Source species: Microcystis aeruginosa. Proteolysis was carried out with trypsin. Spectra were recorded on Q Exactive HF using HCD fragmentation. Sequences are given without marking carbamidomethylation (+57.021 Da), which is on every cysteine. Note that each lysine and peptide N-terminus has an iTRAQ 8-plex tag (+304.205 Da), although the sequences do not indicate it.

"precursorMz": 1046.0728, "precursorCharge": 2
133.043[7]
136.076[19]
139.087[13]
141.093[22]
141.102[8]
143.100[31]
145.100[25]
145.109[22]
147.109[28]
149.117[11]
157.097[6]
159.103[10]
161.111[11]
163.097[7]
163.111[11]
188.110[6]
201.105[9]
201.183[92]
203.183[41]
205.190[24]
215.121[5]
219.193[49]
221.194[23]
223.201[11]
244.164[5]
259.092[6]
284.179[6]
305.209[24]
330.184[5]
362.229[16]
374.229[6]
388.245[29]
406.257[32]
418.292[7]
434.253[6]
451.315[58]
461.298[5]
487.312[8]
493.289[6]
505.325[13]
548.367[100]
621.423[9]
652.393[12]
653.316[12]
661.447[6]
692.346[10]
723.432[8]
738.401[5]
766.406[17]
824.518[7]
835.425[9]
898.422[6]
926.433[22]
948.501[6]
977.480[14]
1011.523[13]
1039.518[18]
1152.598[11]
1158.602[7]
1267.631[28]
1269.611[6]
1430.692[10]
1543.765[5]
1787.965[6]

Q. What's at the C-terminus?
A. Lysine [K].

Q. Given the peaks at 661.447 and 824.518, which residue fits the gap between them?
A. Taking the difference yields 163.071, in agreement with tyrosine (Y), residue mass 163.063.

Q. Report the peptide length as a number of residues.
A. It contains 12 residues.

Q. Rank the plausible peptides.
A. TSCLCLIDYLPK (99%)

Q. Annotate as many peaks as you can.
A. 451.315 y1 +K, 548.367 y2 +P, 661.447 y3 +L, 824.518 y4 +Y, 406.257 b1 +T, 493.289 b2 +S, 653.316 b3 +C, 766.406 b4 +L, 926.433 b5 +C, 1039.518 b6 +L, 1152.598 b7 +I, 1267.631 b8 +D, 1430.692 b9 +Y, 1543.765 b10 +L, 1011.523 a6, 133.043 immonium C(cam), 136.076 immonium Y, 305.209 tag ion

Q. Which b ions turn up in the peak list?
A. b1, b2, b3, b4, b5, b6, b7, b8, b9 and b10.

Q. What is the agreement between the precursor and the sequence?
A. The mass error is -2.6 ppm, as the calculated m/z is 1046.0755.